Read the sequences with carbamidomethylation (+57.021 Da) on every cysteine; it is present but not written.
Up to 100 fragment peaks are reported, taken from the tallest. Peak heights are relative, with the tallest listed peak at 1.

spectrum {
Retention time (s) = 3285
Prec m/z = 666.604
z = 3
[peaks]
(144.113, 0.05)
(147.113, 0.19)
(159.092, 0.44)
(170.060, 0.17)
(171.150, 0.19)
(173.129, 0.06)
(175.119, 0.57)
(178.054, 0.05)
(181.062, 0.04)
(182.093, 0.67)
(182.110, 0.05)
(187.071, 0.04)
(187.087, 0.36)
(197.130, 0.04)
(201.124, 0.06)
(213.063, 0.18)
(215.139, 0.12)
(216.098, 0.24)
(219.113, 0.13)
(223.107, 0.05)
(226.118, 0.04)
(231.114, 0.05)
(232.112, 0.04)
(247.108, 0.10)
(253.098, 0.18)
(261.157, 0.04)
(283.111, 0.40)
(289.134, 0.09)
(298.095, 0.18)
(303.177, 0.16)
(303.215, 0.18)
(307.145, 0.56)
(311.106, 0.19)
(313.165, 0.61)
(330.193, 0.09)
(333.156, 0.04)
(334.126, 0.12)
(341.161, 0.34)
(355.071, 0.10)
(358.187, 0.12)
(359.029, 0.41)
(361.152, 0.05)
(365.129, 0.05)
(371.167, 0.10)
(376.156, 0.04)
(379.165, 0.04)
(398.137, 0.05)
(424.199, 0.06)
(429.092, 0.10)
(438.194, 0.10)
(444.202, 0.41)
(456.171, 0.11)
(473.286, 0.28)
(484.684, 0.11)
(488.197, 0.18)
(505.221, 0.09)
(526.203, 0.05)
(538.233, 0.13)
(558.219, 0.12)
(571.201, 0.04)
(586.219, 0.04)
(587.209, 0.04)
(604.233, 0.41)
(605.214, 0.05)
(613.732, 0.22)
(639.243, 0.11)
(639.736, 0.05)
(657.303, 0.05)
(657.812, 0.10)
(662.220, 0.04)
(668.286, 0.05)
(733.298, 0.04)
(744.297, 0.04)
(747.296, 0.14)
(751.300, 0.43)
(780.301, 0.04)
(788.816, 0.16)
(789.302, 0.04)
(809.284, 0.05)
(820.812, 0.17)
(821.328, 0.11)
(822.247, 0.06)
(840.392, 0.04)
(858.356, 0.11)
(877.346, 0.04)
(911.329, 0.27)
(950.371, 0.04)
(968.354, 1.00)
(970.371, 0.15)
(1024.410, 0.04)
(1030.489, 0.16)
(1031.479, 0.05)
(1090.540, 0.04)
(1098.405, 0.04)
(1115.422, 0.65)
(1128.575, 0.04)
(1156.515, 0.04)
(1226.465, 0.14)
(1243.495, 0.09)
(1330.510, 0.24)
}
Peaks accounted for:
968.354: y7
1115.422: y8
307.145: y2
159.092: imm W
751.300: y5
444.202: y3
604.233: y4
283.111: int M[Oxidation]Y-CO
341.161: b2-NH3
911.329: y6
216.098: int SQ
1330.510: y10
613.732: y9-NH3^2
147.113: y1
311.106: int M[Oxidation]Y
488.197: b3-NH3
298.095: int CH
820.812: y12^2
788.816: y12-CH4SO^2
1226.465: y9-NH3
747.296: y11^2
358.187: b2
558.219: y8^2
484.684: y7^2
456.171: y6^2
505.221: b3
1243.495: y9
289.134: y2-H2O
330.193: a2
365.129: int FGC
398.137: int M[Oxidation]YS
144.113: a1
668.286: b4
1098.405: y8-NH3
376.156: y5^2
586.219: y4-H2O
587.209: y4-NH3
333.156: int QFG
Potential peptides:
1) K[Carbamyl]WM[Oxidation]YSQFGCFCHCK	fairly high
Elemental formula: C87H120N24O23S4
Monoisotopic mass: 1996.7841 Da
Explained intensity: 53%
Bonds covered: 12 of 13
Stretches of unproven order: K1-W2

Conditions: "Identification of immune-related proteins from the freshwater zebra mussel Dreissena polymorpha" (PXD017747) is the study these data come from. organism=Dreissena polymorpha. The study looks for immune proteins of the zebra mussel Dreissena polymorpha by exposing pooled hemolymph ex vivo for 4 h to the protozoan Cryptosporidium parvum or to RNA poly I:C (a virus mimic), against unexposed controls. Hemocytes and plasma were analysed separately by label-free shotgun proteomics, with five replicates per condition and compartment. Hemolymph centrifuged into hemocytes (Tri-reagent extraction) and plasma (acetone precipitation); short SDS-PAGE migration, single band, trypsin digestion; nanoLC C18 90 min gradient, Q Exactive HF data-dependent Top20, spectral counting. Protease: trypsin. Mass spectrometer: Q Exactive HF.